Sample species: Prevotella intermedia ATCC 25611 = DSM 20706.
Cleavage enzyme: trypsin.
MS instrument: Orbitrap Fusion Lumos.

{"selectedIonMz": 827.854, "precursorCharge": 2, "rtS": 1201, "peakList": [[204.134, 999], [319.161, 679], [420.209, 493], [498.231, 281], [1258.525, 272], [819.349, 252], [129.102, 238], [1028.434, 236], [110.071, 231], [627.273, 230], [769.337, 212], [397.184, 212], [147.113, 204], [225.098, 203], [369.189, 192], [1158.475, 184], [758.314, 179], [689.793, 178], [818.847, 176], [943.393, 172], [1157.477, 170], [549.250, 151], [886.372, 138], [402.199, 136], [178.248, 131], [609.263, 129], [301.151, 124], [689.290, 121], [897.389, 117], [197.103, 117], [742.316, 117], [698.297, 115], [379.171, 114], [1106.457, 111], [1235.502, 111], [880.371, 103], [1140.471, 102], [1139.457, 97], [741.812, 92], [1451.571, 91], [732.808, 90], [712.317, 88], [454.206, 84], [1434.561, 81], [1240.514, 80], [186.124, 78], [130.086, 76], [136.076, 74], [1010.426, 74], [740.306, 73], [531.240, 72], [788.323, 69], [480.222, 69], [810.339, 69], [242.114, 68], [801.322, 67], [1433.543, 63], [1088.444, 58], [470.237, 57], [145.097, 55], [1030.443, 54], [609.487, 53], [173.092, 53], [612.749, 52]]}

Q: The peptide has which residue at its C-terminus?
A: K, that is, lysine.

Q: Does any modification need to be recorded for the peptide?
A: No modification to report.

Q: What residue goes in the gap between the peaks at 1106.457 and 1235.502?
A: The gap comes to 129.045. The residue that fits is glutamate (E), residue mass 129.043.

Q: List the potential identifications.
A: ATSHTEMQGYETDGK (99%)

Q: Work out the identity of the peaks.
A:
imm H: 110.07
y1-H2O: 129.10
y1-NH3: 130.09
imm Y: 136.08
a2: 145.10
y1: 147.11
b2: 173.09
y2-H2O: 186.12
internal SH-CO: 197.10
y2: 204.13
internal SH: 225.10
b3-H2O: 242.11
y3-H2O: 301.15
y3: 319.16
a4: 369.19
b4-H2O: 379.17
b4: 397.18
y4-H2O: 402.20
y4: 420.21
a5: 470.24
b5-H2O: 480.22
b5: 498.23
y5-H2O: 531.24
y5: 549.25
b6-H2O: 609.26
b6: 627.27
y12-H2O 2+: 689.29
y12-H2O 2+ isotope: 689.79
y12 2+: 698.30
y6: 712.32
y13-H2O 2+: 732.81
b7-H2O: 740.31
y13 2+: 741.81
y13 2+ isotope: 742.32
b7: 758.31
y7: 769.34
precursor-H2O 2+: 818.85
precursor-H2O 2+ isotope: 819.35
y8-NH3: 880.37
b8: 886.37
y8: 897.39
b9: 943.39
y9-H2O: 1010.43
y9: 1028.43
b10-H2O: 1088.44
b10: 1106.46
y10-H2O: 1139.46
y10: 1157.48
y10 isotope: 1158.48
b11: 1235.50
y11-H2O: 1240.51
y11: 1258.53
b13: 1451.57

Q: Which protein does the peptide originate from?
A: PorT family protein (CTI18_05610, A0A2G8IBC9), residues 142 to 156.